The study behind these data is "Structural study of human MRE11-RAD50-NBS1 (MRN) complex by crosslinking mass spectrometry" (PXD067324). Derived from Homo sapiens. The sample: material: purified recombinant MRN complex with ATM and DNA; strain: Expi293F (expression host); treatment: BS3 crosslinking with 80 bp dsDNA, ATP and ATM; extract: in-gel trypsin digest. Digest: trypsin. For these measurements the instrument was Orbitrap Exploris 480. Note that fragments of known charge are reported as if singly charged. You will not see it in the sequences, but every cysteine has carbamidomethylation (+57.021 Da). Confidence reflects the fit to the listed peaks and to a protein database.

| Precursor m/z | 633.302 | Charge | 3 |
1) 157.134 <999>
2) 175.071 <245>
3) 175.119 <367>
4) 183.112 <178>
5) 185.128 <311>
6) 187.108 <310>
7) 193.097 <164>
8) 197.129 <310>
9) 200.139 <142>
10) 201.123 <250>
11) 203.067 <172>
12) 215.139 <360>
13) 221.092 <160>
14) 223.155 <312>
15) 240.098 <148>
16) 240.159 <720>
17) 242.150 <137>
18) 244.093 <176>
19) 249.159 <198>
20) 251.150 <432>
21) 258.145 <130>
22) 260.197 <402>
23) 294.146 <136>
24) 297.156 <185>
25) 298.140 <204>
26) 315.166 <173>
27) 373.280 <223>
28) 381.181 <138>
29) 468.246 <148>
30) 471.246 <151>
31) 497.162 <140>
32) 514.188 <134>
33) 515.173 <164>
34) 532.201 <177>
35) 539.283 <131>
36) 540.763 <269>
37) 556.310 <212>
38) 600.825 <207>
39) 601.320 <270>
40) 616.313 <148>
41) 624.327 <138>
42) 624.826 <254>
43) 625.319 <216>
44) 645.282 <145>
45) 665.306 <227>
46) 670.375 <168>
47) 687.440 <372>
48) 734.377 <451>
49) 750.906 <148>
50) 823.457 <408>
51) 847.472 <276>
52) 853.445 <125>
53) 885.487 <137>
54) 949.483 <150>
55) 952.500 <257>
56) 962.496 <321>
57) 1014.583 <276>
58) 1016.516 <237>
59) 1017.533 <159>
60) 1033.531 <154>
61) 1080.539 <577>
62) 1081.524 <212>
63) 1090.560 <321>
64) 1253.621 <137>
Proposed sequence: DSSNGAIYGADCSNILLK 99%
Modified residues: only the fixed ones
Molecular formula: C79H128N22O30S
Explained intensity: 26%
Bonds covered: 10 of 17
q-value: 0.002
Precursor neutral mass: 1896.884 Da
Order not shown by the fragments: D1-S2, S3-A6, S13-I15, L17-K18
Marked peaks: 260.197 -> y2 | 373.280 -> y3 | 687.440 -> y6 | 847.472 -> y7 | 962.496 -> y8 | 1033.531 -> y9 | 1090.560 -> y10 | 1253.621 -> y11 | 203.067 -> b2 | 532.201 -> b6 | 645.282 -> b7 | 1016.516 -> y9-NH3 | 514.188 -> b6-H2O | 515.173 -> b6-NH3 | 175.071 -> a2 | 242.150 -> int GAI | 244.093 -> int GAD | 297.156 -> int SNI-H2O | 315.166 -> int SNI